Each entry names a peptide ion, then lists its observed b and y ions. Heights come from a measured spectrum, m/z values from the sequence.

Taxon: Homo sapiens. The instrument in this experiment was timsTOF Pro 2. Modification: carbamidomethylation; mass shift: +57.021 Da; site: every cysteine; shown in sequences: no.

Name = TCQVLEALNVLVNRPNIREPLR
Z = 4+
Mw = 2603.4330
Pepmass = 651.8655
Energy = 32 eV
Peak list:
262.086	59 b2
385.256	12 y3
390.144	95 b3
489.213	40 b4
497.793	100 y8(2+)
514.298	31 y4
602.297	23 b5
632.865	12 y10(2+)
682.399	57 y11(2+)
731.339	10 b6
738.942	61 y12(2+)
845.497	53 y14(2+)
902.039	62 y15(2+)
937.558	23 y16(2+)
994.579	39 y8
1002.079	27 y17(2+)
1058.621	57 y18(2+)

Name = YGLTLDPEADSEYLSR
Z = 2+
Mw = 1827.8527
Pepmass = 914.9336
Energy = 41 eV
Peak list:
221.092	48 b2
262.151	34 y2
334.176	34 b3
375.235	16 y3
435.224	50 b4
538.298	31 y4
548.308	7 b5
663.335	100 b6
754.373	25 y6
760.388	17 b7
869.400	50 y7
889.430	35 b8
940.437	23 y8
960.467	28 b9
1069.480	31 y9
1166.532	95 y10
1281.559	62 y11
1291.569	7 b12
1394.643	25 y12
1495.691	32 y13

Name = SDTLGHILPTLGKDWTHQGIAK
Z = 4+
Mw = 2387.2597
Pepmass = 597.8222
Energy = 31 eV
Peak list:
327.190	74 y6(2+)
377.714	49 y7(2+)
388.255	52 y4
417.198	23 b4
474.219	12 b5
516.314	46 y5
518.277	71 b10(2+)
528.267	66 y9(2+)
592.315	40 y10(2+)
611.278	66 b6
620.825	91 y11(2+)
653.373	44 y6
724.362	14 b7
724.891	79 b14(2+)
727.891	100 y13(2+)
754.421	69 y7
776.418	53 y14(2+)
832.960	54 y15(2+)
837.446	24 b8
940.500	13 y8
986.542	44 y18(2+)
1055.527	27 y9
1183.622	47 y10
1240.643	38 y11
1454.775	28 y13

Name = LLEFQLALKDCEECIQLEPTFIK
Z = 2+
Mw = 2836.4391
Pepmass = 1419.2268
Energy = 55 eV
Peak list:
605.366	22 y5
631.345	72 b5
734.408	98 y6
975.551	100 y8
1460.745	52 b12
1506.751	24 y12

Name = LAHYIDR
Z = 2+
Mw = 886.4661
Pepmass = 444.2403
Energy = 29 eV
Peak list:
290.146	8 y2
322.187	23 b3
403.230	30 y3
485.251	11 b4
566.293	100 y4
598.335	2 b5
703.352	26 y5
774.389	16 y6

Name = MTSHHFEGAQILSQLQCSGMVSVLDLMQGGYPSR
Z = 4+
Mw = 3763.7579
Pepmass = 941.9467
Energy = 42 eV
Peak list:
359.204	50 y3
371.160	15 b6(2+)
382.688	69 y7(2+)
448.208	66 y8(2+)
499.711	59 b9(2+)
522.267	37 y4
562.264	27 y10(2+)
563.740	88 b10(2+)
579.289	75 y5
594.245	27 b5
620.282	79 b11(2+)
636.310	100 y6
676.824	29 b12(2+)
711.856	17 y13(2+)
720.340	47 b13(2+)
741.314	15 b6
764.369	86 y7
784.370	54 b14(2+)
826.910	37 y15(2+)
840.912	22 b15(2+)
895.409	32 y8
904.941	9 b16(2+)
927.378	7 b8
984.956	29 b17(2+)
998.415	34 b9
1008.493	36 y9
1028.472	35 b18(2+)
1042.982	33 y19(2+)
1056.983	45 b19(2+)
1099.524	37 y20(2+)
1122.503	29 b20(2+)
1123.520	46 y10
1126.474	61 b10
1172.038	8 b21(2+)
1207.069	31 y22(2+)
1215.554	51 b22(2+)
1236.604	31 y11
1239.557	27 b11
1263.611	7 y23(2+)
1265.088	7 b23(2+)
1321.630	16 b24(2+)
1335.673	14 y12
1352.642	23 b12
1379.143	65 b25(2+)
1419.701	7 y26(2+)
1422.705	17 y13
1435.685	8 b26(2+)
1501.206	58 b27(2+)

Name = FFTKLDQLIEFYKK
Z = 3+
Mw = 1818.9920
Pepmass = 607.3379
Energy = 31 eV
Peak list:
275.208	31 y2
414.237	59 y6(2+)
438.271	13 y3
585.340	44 y4
637.371	64 b5
714.382	63 y5
763.435	100 y12(2+)
827.466	31 y6
880.456	14 b7
940.550	96 y7
1068.609	15 y8
1106.625	13 b9
1183.636	27 y9
1296.720	13 y10
1382.735	42 b11

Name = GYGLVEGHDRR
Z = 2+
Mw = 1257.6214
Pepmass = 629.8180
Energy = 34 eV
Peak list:
278.114	100 b3
331.220	83 y2
446.247	62 y3
583.306	78 y4
640.327	99 y5
769.370	19 y6
868.438	14 y7
928.416	38 b9
1084.517	14 b10

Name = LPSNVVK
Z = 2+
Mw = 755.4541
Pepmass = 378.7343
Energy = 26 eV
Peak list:
147.113	29 y1
211.144	59 b2
246.181	20 y2
298.176	13 b3
412.219	7 b4
459.293	26 y4
511.287	33 b5
546.325	100 y5
610.356	13 b6

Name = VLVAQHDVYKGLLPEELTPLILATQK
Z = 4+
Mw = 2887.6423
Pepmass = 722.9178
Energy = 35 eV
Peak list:
213.160	91 b2
275.171	32 y2
312.228	85 b3
376.219	39 y3
383.265	44 b4
442.284	100 y8(2+)
447.256	48 y4
492.808	15 y9(2+)
511.324	52 b5
560.340	30 y5
605.833	31 b11(2+)
648.383	50 b6
673.424	33 y6
718.917	54 b13(2+)
767.443	59 b14(2+)
786.508	35 y7
831.964	17 b15(2+)
883.561	88 y8
896.486	21 b16(2+)
953.028	8 b17(2+)
984.609	53 y9
1003.552	32 b18(2+)
1025.542	38 b9
1108.620	24 b20(2+)
1210.658	59 b11
1226.735	15 y11
1323.742	8 b12
1338.752	20 y24(2+)
1436.826	9 b13

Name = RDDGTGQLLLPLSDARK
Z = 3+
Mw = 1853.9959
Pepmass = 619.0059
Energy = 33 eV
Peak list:
272.135	21 b2
303.214	100 y2
374.251	48 y3
387.162	53 b3
393.727	55 y7(2+)
422.201	34 b8(2+)
444.184	9 b4
450.269	41 y8(2+)
478.743	76 b9(2+)
489.278	41 y4
545.231	69 b5
576.310	45 y5
602.253	37 b6
640.354	20 b12(2+)
689.394	17 y6
730.311	69 b7
786.447	54 y7
843.396	35 b8
899.531	39 y8
956.480	9 b9
1012.615	43 y9
1069.564	18 b10
1125.699	9 y10

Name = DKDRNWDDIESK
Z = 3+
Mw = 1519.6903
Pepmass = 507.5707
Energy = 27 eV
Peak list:
476.271	48 y4
523.220	100 b8(2+)
591.298	45 y5
639.291	61 y10(2+)
815.379	98 b6
892.405	20 y7
1006.448	17 y8
1045.433	22 b8

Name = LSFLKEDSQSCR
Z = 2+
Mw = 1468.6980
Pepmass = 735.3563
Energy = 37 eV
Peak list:
348.192	55 b3
461.276	76 b4
550.240	51 y4
637.272	56 y5
718.413	89 b6
752.299	96 y6
833.440	80 b7
881.342	85 y7
1009.437	100 y8
1122.521	35 y9
1269.589	46 y10